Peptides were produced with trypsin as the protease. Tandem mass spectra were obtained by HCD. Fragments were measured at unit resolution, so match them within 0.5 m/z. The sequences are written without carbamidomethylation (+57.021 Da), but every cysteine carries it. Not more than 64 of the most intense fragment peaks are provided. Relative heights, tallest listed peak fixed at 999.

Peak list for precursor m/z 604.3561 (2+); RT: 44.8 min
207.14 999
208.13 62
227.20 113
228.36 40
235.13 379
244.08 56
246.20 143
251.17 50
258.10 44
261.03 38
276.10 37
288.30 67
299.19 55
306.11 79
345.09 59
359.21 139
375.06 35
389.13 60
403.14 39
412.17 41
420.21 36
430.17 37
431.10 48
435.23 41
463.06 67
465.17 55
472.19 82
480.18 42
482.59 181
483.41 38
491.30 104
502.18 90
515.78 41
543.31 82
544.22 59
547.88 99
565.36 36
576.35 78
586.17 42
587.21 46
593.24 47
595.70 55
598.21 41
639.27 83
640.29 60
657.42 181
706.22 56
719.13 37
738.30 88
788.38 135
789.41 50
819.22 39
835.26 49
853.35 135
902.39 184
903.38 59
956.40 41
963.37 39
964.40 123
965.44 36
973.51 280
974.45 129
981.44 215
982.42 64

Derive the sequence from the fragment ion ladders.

With m/z 604.3561 and charge 2+, the precursor has a neutral mass of 1206.698 Da.

y ions: C-terminus first, starting mass water plus a proton (19.018):
y2 276.10: +257.08 = possibly A + W, or C(+57.02) + P, or E + K/Q, or R + T
y3 389.13: +113.03 = L/I
y4 502.18: +113.05 = L/I
y5 639.27: +137.09 = H
y6 738.30: +99.03 = V
y7 853.35: +115.05 = D
y8 981.44: +128.09 = K/Q
End of the y ladder to MH+: 226.26 = possibly E + P, or L/I + L/I

Beginning at a proton (1.007), read the b ions from the N-terminus:
b2 227.20: +226.19 = possibly E + P, or L/I + L/I
b ion 706.22: +479.02 = a stretch that the mass alone does not identify

Partial sequence: <226.19>(K/Q)DVHLL<257.08>. Leu and Ile weigh the same, so both are written L.

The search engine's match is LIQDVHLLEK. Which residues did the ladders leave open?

226.19 Da is LI, whose residues add up to 226.168.
257.08 Da is EK, whose residues add up to 257.138.
Peptide mass: 1206.697 Da (calculated).

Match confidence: 99%
Identified fragments: b2 at 227.20, y2-H2O at 258.10, y2 at 276.10, y3 at 389.13, y8++ at 491.30, y4 at 502.18, y9++ at 547.88, y5 at 639.27, b6 at 706.22, y6 at 738.30, y7 at 853.35, y8-H2O at 963.37, y8-NH3 at 964.40, y8-NH3 iso1 at 965.44, y8 at 981.44, y8 iso1 at 982.42